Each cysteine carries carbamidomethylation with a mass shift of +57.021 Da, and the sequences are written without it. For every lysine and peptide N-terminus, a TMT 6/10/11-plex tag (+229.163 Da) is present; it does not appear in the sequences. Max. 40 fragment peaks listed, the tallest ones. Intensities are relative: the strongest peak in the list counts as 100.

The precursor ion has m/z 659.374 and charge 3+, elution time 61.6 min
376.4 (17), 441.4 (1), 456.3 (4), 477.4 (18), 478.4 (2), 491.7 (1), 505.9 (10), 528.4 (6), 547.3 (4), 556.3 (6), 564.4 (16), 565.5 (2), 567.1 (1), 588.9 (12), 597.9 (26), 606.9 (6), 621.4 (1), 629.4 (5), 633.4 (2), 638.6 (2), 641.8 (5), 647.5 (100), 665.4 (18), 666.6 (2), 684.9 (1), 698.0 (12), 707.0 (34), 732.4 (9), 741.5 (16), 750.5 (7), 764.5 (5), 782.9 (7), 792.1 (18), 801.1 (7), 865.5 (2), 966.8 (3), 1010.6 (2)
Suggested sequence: HTVTENVTTVTSTK
Match probability: 99%
Mods: only the fixed ones | Monoisotopic mass: 1975.0992 Da | Residues whose order the peaks leave open: H1-N6
Ions assigned: y1 at 376.4 | y2 at 477.4 | y3 at 564.4 | y4 at 665.4 | y5 at 764.5 | y6 at 865.5 | b6(2+) at 456.3 | b7 at 1010.6 | b7(2+) at 505.9 | b8(2+) at 556.3 | b9(2+) at 606.9 | b11(2+) at 707.0 | b12(2+) at 750.5 | b13(2+) at 801.1 | b9-H2O(2+) at 597.9 | b11-H2O(2+) at 698.0 | b12-H2O(2+) at 741.5 | b13-H2O(2+) at 792.1 | b10-H2O(2+) or y4-H2O at 647.5 | y2+i at 478.4 | y3+i at 565.5 | y4+i at 666.6

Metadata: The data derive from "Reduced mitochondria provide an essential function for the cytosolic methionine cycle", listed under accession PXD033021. This sample is of Paratrimastix pyriformis origin. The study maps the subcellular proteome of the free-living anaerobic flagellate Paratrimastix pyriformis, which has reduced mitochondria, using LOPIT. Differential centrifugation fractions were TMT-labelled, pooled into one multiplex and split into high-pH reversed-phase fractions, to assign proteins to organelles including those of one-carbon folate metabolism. The sample: material: cells; tmt channels: differential centrifugation subcellular fractions (LOPIT). Proteolysis was carried out with trypsin. Peptides were fragmented with CID and the spectra were recorded on Orbitrap Fusion. MS2 resolution: low (0.5 m/z tolerance).